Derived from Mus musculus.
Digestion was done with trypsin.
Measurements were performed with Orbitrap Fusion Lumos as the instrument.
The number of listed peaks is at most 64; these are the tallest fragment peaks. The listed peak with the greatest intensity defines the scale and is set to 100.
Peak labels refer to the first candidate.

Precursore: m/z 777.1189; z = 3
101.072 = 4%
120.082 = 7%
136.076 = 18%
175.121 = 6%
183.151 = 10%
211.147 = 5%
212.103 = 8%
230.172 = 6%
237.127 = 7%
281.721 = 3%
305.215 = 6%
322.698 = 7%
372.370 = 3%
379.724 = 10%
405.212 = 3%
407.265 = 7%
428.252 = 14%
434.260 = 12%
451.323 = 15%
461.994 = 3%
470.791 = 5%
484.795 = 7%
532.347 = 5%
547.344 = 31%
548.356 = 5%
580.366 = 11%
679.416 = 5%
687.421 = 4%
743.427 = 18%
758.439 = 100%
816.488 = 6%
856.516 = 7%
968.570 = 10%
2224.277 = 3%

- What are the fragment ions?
  y1+ at 451.32, y2+ at 580.37, y3+ at 743.43, y4+ at 856.52, b1+ at 434.26, b2+ at 547.34, b4+ at 758.44, b6+ at 968.57, internal LP-CO at 183.15, internal LP at 211.15, internal PN at 212.10, immonium Q at 101.07, immonium Y at 136.08, cleaved tag at 305.22

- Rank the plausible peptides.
  [TMTpro]-ELPNPLLTYQLYEK[TMTpro]
Chance of being right: 0.99

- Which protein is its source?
  Rho GTPase-activating protein 32 (Arhgap32, Q811P8), residues 452 to 465.

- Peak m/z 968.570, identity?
  m/z 968.570 = b6+; the first 6 residues (ELPNPL), charge 1+.